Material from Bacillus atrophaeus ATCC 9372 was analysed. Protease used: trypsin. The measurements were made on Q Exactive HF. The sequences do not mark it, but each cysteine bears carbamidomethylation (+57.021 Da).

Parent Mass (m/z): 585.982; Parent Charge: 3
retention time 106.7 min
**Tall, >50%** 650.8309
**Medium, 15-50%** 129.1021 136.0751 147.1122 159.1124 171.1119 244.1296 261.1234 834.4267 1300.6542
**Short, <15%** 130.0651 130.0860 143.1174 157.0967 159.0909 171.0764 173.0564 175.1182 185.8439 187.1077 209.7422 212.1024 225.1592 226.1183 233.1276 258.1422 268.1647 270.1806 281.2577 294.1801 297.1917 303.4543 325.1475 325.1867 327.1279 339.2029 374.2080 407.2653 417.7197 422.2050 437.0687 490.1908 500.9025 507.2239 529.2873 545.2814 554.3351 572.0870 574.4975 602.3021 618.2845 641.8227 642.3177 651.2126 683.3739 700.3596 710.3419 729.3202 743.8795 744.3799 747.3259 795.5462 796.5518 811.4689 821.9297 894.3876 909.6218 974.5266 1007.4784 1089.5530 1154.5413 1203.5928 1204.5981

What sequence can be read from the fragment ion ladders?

Precursor neutral mass is 1754.924 Da (m/z 585.982, charge state 3+).

Reading the y ions from the C-terminus, with water plus a proton (19.018) as the start:
y1 147.1122: +128.0944 = K
y2 294.1801: +147.0679 = F
y3 407.2653: +113.0852 = L/I
y4 554.3351: +147.0698 = F
y5 683.3739: +129.0388 = E
y6 811.4689: +128.0950 = K
y7 974.5266: +163.0577 = Y
y8 1089.5530: +115.0264 = D
y9 1203.5928: +114.0398 = N
y10 1300.6542: +97.0614 = P
Mass difference, last y ion to MH+: 455.28 = unidentified residues

b ladder (N-terminus first), start = proton (1.007):
b2 171.1119: +170.1046 = a gap consistent with A + V, or G + L/I
b3 270.1806: +99.0687 = V

Across the two ladders, b 270.1806 to the complement of y 1300.6542: 186.10 = a gap consistent with S + V

From these steps alone: <170.1046>V<186.10>PNDYKEFLFK. L is written for L/I.

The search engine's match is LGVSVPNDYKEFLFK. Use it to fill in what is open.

170.1046 Da is LG, whose residues add up to 170.106.
186.10 Da is SV, whose residues add up to 186.100.
Total: 1754.924 Da calculated, 1754.924 Da from the precursor.

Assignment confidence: almost certain
Labelled peaks: 129.1021 -> y(1)-18; 130.0860 -> y(1)-17; 136.0751 -> immonium Y; 143.1174 -> a(2); 147.1122 -> y(1); 157.0967 -> internal-GV; 159.1124 -> internal-VS-28; 171.1119 -> b(2); 187.1077 -> internal-VS; 212.1024 -> internal-PN; 226.1183 -> internal-GVS-18; 244.1296 -> internal-GVS; 258.1422 -> internal-KE; 270.1806 -> b(3); 294.1801 -> y(2); 327.1279 -> internal-PND; 339.2029 -> b(4)-18; 407.2653 -> y(3); 490.1908 -> internal-PNDY; 545.2814 -> y(8)^2; 554.3351 -> y(4); 602.3021 -> y(9)^2; 618.2845 -> internal-PNDYK; 641.8227 -> y(10)-18^2; 642.3177 -> y(10)-17^2; 650.8309 -> y(10)^2; 683.3739 -> y(5); 700.3596 -> y(11)^2; 743.8795 -> y(12)^2; 744.3799 -> y(12)^2 13C; 747.3259 -> internal-PNDYKE; 811.4689 -> y(6); 821.9297 -> y(14)^2; 974.5266 -> y(7); 1089.5530 -> y(8); 1203.5928 -> y(9); 1204.5981 -> y(9) 13C; 1300.6542 -> y(10)